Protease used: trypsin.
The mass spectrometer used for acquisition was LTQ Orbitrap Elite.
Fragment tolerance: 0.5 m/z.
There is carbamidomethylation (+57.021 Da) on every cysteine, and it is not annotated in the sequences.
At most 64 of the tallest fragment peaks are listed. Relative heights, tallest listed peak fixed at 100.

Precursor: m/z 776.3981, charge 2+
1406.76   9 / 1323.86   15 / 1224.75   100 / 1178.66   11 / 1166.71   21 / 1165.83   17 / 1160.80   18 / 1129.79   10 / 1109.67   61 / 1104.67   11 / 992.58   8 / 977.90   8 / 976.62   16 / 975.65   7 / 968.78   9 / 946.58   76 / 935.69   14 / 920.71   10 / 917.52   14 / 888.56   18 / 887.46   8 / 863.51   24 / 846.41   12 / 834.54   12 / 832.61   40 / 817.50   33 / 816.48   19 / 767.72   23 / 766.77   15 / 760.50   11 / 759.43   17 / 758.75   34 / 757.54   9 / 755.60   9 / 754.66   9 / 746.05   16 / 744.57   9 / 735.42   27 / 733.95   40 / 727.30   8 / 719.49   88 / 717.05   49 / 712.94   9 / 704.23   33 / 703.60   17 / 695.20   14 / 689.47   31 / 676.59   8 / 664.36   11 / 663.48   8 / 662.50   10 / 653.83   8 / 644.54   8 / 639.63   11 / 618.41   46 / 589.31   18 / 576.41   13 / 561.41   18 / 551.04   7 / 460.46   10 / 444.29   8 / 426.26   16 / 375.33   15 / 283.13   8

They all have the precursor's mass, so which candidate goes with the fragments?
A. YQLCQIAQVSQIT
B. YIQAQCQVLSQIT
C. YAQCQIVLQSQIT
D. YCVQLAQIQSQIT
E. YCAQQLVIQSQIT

Candidate D.

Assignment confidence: probable, 85%
Close rivals: ELAEYEKLSDQVK	outside chance, 10%
What each peak is for the first candidate: y5 at 576.41; y6 at 689.47; y7 at 817.50; y8 at 888.56; y10 at 1129.79; b5 at 664.36; b6 at 735.42; b7 at 863.51; b8 at 976.62; b9 at 1104.67; b7-NH3 at 846.41; p-H2O++ at 767.72